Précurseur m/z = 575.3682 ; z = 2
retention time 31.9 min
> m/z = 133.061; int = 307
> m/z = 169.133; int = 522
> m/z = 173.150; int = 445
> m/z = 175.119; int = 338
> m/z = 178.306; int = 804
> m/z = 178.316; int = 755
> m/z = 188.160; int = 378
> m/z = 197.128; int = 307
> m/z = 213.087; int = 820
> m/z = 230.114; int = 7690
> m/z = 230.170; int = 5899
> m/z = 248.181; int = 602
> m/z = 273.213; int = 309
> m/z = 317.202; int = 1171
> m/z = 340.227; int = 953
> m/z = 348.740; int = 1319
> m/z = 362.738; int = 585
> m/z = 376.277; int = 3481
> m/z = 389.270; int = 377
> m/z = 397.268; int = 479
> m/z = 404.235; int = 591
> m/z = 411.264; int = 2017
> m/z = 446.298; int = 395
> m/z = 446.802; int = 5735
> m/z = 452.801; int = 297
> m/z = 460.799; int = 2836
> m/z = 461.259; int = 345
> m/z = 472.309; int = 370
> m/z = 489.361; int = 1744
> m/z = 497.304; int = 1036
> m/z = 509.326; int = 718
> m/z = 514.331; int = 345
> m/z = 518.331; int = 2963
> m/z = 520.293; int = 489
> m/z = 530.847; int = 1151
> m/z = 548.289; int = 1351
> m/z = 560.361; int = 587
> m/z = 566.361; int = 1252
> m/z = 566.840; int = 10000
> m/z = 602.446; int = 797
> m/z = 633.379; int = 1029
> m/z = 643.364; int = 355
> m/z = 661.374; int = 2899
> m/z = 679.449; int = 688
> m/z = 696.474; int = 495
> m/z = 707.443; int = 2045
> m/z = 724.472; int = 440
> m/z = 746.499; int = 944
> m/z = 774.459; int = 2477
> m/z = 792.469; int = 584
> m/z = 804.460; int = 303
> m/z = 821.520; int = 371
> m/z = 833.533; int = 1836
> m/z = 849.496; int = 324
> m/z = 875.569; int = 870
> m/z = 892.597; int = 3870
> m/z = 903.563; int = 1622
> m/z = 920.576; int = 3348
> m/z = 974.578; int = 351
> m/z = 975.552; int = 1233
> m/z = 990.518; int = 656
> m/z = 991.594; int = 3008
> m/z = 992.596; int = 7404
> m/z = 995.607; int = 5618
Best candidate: (tmt)-SSGSIIK(tmt), probability 50% / (tmt)-SSGSLIK(tmt), probability 50%
I/L variants: identical fragment masses.
Peak identities (top candidate):
> m/z = 133.061; int = 307; ann = unknown
> m/z = 169.133; int = 522; ann = unknown
> m/z = 173.150; int = 445; ann = unknown
> m/z = 175.119; int = 338; ann = unknown
> m/z = 178.306; int = 804; ann = unknown
> m/z = 178.316; int = 755; ann = unknown
> m/z = 188.160; int = 378; ann = unknown
> m/z = 197.128; int = 307; ann = unknown
> m/z = 213.087; int = 820; ann = unknown
> m/z = 230.114; int = 7690; ann = unknown
> m/z = 230.170; int = 5899; ann = tag ion
> m/z = 248.181; int = 602; ann = unknown
> m/z = 273.213; int = 309; ann = unknown
> m/z = 317.202; int = 1171; ann = b1
> m/z = 340.227; int = 953; ann = unknown
> m/z = 348.740; int = 1319; ann = unknown
> m/z = 362.738; int = 585; ann = unknown
> m/z = 376.277; int = 3481; ann = y1
> m/z = 389.270; int = 377; ann = unknown
> m/z = 397.268; int = 479; ann = unknown
> m/z = 404.235; int = 591; ann = b2
> m/z = 411.264; int = 2017; ann = unknown
> m/z = 446.298; int = 395; ann = unknown
> m/z = 446.802; int = 5735; ann = unknown
> m/z = 452.801; int = 297; ann = unknown
> m/z = 460.799; int = 2836; ann = unknown
> m/z = 461.259; int = 345; ann = b3
> m/z = 472.309; int = 370; ann = unknown
> m/z = 489.361; int = 1744; ann = y2
> m/z = 497.304; int = 1036; ann = unknown
> m/z = 509.326; int = 718; ann = unknown
> m/z = 514.331; int = 345; ann = unknown
> m/z = 518.331; int = 2963; ann = unknown
> m/z = 520.293; int = 489; ann = a4
> m/z = 530.847; int = 1151; ann = unknown
> m/z = 548.289; int = 1351; ann = b4
> m/z = 560.361; int = 587; ann = unknown
> m/z = 566.361; int = 1252; ann = p-H2O^2
> m/z = 566.840; int = 10000; ann = unknown
> m/z = 602.446; int = 797; ann = y3
> m/z = 633.379; int = 1029; ann = a5
> m/z = 643.364; int = 355; ann = b5-H2O
> m/z = 661.374; int = 2899; ann = b5
> m/z = 679.449; int = 688; ann = unknown
> m/z = 696.474; int = 495; ann = unknown
> m/z = 707.443; int = 2045; ann = unknown
> m/z = 724.472; int = 440; ann = unknown
> m/z = 746.499; int = 944; ann = y5
> m/z = 774.459; int = 2477; ann = b6
> m/z = 792.469; int = 584; ann = unknown
> m/z = 804.460; int = 303; ann = unknown
> m/z = 821.520; int = 371; ann = unknown
> m/z = 833.533; int = 1836; ann = y6
> m/z = 849.496; int = 324; ann = unknown
> m/z = 875.569; int = 870; ann = unknown
> m/z = 892.597; int = 3870; ann = unknown
> m/z = 903.563; int = 1622; ann = unknown
> m/z = 920.576; int = 3348; ann = unknown
> m/z = 974.578; int = 351; ann = unknown
> m/z = 975.552; int = 1233; ann = unknown
> m/z = 990.518; int = 656; ann = unknown
> m/z = 991.594; int = 3008; ann = unknown
> m/z = 992.596; int = 7404; ann = unknown
> m/z = 995.607; int = 5618; ann = unknown

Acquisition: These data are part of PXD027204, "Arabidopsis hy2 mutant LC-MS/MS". Taxon: Arabidopsis thaliana. Enzyme: trypsin. The spectra come from Orbitrap Fusion Lumos, and fragmentation was by HCD.